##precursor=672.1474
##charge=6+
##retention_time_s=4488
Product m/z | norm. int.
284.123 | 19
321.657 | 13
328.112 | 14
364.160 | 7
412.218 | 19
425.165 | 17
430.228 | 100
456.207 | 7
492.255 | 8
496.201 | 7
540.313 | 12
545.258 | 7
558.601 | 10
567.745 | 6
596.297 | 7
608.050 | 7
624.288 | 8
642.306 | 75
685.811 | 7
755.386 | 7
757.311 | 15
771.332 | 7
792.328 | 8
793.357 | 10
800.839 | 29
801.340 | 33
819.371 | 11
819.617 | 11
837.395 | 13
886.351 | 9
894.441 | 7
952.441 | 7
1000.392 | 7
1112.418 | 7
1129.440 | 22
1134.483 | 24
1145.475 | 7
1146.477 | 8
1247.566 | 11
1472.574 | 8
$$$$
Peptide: KPDDWDENEKIDDPADKKPEDWDKPEHIPDPDAK, 90%
PTMs: none; Monoisotopic mass: 4026.8395 Da; Backbone bonds with an ion: 11 of 33; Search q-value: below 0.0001; Residues whose order the peaks leave open: K1-D4, W5-D6, K10-I11, P14-H27, P31-K34
Annotated peaks: int DPA = 284.123, y6++ = 321.657, int PDD = 328.112, int PEH = 364.160, y4-H2O = 412.218, int PDPD = 425.165, y4 = 430.228, b4 = 456.207, int KPEH = 492.255, int PDPDA = 496.201, int PADKK = 540.313, y5 = 545.258, y6 = 642.306, b11++ = 685.811, y7 = 755.386, b6 = 757.311, int PEDWDK = 771.332, b13-NH3++ = 792.328, b13++ = 800.839, b13++ isotope = 801.340, b7 = 886.351, b8 = 1000.392, b9-NH3 = 1112.418, b9 = 1129.440

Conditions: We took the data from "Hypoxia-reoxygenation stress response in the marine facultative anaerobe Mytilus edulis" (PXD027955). Material from Mytilus edulis was analysed. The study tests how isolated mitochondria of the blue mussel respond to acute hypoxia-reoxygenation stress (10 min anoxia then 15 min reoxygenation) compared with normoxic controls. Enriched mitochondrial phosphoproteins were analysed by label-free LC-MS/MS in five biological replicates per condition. Conditions of this sample: material: digestive gland mitochondria; extract: phosphoprotein enrichment; treatment: hypoxia-reoxygenation (10 min anoxia, 15 min reoxygenation). enzyme=trypsin. Data were collected on Q Exactive.